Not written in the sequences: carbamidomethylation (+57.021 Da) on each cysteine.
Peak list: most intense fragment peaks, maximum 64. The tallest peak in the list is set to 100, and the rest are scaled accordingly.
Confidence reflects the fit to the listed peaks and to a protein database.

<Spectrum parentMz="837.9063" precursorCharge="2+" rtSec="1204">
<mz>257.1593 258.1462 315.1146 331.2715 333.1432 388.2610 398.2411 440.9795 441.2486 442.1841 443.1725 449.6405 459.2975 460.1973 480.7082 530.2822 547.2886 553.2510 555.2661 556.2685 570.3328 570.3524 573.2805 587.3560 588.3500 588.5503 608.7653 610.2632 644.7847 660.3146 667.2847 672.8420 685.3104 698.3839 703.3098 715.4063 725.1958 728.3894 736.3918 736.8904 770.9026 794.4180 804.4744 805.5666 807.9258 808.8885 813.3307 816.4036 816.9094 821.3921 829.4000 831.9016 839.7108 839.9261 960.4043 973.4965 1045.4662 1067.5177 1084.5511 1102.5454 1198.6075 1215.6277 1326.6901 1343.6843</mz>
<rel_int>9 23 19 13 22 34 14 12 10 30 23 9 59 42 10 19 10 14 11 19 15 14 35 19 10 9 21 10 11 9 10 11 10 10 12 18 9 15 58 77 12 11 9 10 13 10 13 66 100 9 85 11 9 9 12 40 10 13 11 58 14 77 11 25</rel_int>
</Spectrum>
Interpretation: (carb)-CKQLEEEQQALQK (prob. 0.75); alternatively CK(carb)QLEEEQQALQK (prob. 0.15)
These differ only in where the modification sits.
Observed mass: 1673.798 Da
Fragment ions, taking the likeliest candidate: precursor-NH3²⁺ at 829.4000 | y12²⁺ isotope at 736.8904 | y10 at 1215.6277 | y4 at 459.2975 | y12²⁺ at 736.3918 | y9 at 1102.5454 | b3 at 460.1973 | y8 at 973.4965 | b4 at 573.2805 | y3 at 388.2610 | b3-H2O at 442.1841 | y11 at 1343.6843 | y2-NH3 at 258.1462 | b3-NH3 at 443.1725 | b9²⁺ at 608.7653 | b2-NH3 at 315.1146 | y5 at 587.3560 | y6 at 715.4063 | y5-NH3 at 570.3328 | y10-NH3 at 1198.6075 | b7 at 960.4043 | b4-H2O at 555.2661 | int(QQAL) at 441.2486 | y6-NH3 at 698.3839 | b5-NH3 at 685.3104 | b7²⁺ at 480.7082 | y2-H2O at 257.1593

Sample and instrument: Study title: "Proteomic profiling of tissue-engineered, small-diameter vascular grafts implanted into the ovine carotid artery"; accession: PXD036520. The sample was obtained from Ovis aries. The peptides result from digestion with trypsin. Source instrument: timsTOF Pro.